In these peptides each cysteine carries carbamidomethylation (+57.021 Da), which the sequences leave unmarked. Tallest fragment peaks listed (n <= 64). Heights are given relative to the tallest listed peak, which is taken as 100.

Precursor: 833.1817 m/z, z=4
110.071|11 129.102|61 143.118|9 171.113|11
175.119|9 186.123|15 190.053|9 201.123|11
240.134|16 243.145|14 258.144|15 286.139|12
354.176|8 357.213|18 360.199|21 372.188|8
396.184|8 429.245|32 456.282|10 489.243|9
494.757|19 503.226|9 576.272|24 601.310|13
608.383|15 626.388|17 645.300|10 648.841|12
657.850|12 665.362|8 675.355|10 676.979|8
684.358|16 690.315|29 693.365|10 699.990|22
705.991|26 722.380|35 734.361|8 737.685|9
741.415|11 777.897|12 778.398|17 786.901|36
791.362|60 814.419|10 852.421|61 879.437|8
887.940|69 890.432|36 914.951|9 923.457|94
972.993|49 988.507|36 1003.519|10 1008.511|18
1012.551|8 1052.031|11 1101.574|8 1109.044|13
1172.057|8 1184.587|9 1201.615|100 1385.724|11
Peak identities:
175.119 → y1+ +R
360.199 → y3+ +GQ
489.243 → y4+ +E
576.272 → y5+ +S
690.315 → y6+ +N
791.362 → y7+ +T
396.184 → y7++
890.432 → y8+ +V
1003.519 → y9+ +I
1201.615 → y11+ +PT
601.310 → y11++
665.362 → y12++ +K
722.380 → y14++ +GG
786.901 → y15++ +E
852.421 → y16++ +M
887.940 → y17++ +A
923.457 → y18++ +A
972.993 → y19++ +V
1008.511 → y20++ +A
1052.031 → y21++ +S
1109.044 → y22++ +N
258.144 → b2+ +EK
357.213 → b3+ +V
456.282 → b4+ +V
626.388 → b6+ +GI
741.415 → b7+ +D
657.850 → b13++
1385.724 → b14+ +A
693.365 → b14++
1184.587 → y11-NH3+
777.897 → y15-H2O++
914.951 → y18-NH3++
240.134 → b2-H2O+
648.841 → b13-H2O++
684.358 → b14-H2O++
143.118 → int. GI-CO
171.113 → int. GI
186.123 → int. GK
201.123 → int. VT
243.145 → int. GGK
286.139 → int. GID
372.188 → int. NSAV
778.398 → y15-H2O++ iso1
Peptide candidates:
1. EKVVGIDLGTTNSAVAAMEGGKPTIVTNSEGQR (prob. 0.99)
PTMs: none
Formula: C139H237N41O51S
Share of listed intensity explained: 75%
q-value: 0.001
Specificity: one end was not made by the enzyme
Order not fixed by the main ion series: E1-K2, G5-I6, L8-T11, P23-T24, G31-Q32

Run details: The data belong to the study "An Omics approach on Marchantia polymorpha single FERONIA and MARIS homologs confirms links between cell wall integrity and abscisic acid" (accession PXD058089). The analysed material came from Marchantia polymorpha. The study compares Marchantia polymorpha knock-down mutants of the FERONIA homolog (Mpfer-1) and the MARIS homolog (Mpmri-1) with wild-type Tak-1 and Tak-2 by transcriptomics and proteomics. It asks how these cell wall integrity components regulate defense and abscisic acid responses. Sample details: run type: fraction series; material: thallus with rhizoids; pooled conditions: Tak-1, Tak-2, Mpfer-1, Mpmri-1; extract: strong cation exchange fractionation; fraction: SCX fraction 8. The sample was digested using trypsin. Acquisition: HCD on Q Exactive Plus.